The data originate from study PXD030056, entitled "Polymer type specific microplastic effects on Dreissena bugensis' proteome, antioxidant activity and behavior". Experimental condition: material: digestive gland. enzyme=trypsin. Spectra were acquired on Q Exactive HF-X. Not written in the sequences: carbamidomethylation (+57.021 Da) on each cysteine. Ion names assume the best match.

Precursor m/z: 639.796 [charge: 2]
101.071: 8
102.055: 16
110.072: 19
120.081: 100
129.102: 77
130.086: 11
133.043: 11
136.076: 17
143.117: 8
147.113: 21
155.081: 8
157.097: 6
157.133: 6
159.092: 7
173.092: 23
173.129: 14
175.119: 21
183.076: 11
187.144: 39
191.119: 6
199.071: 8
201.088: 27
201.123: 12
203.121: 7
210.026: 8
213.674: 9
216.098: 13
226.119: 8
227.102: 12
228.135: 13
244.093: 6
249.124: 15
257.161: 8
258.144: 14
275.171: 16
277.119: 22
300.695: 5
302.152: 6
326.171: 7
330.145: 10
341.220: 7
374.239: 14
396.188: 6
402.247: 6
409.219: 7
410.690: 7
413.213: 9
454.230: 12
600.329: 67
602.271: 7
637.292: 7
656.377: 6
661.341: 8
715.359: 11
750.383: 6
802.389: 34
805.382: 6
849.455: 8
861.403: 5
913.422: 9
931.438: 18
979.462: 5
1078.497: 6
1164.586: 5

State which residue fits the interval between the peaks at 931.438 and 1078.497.
The residue mass of phenylalanine (F) is 147.068, which matches the gap of 147.059.

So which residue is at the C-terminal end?
K, lysine.

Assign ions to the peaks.
y1 147.11
y2 275.17
y3 374.24
y5 600.33
y6 715.36
y7 802.39
y8 931.44
y9 1078.50
b2 201.09
y1-H2O 129.10
y1-NH3 130.09
y2-H2O 257.16
y2-NH3 258.14
y8-H2O 913.42
b2-H2O 183.08
b3-H2O 330.15
a1 102.06
a2 173.09
PE internal 227.10
VQ internal 228.14
FE-CO internal 249.12
FE internal 277.12
PEV internal 326.17
PEVQ internal 454.23
imm Q 101.07
imm F 120.08

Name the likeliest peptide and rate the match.
EAFESDPEVQK - secure